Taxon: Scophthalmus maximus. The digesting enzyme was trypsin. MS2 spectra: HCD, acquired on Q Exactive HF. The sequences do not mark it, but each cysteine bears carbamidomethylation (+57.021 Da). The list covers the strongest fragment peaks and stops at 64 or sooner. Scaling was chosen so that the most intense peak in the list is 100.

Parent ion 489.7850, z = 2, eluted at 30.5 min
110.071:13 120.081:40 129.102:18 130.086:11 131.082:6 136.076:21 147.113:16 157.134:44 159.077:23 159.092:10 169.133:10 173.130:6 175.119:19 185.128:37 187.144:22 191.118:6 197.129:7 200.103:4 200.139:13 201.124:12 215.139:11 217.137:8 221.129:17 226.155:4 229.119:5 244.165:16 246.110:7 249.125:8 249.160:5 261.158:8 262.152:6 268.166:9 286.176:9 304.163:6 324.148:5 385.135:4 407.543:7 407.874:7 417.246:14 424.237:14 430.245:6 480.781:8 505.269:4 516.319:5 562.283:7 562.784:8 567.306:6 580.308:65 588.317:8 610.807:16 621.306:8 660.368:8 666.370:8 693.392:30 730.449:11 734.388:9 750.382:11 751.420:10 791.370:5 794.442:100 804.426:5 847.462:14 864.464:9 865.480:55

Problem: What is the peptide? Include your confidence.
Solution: IATLYLER [99%]

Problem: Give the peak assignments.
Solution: immonium Y (136.076), a2 (157.134), y1 (175.119), b2 (185.128), internal TL-CO (187.144), internal TL-H2O (197.129), internal TL (215.139), b3-H2O (268.166), b3 (286.176), y2 (304.163), y3 (417.246), y7-H2O++ (424.237), precursor-H2O++ (480.781), y4 (580.308), y5 (693.392), y6 (794.442), y7-H2O (847.462), y7 (865.480)

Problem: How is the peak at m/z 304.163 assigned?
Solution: The peak at m/z 304.163 comes from y2, that is, the last 2 residues (ER), charge 1+.

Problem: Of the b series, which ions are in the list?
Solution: b2 and b3.

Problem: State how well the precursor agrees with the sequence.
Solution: The error is +0.9 ppm, given a calculated m/z of 489.7846.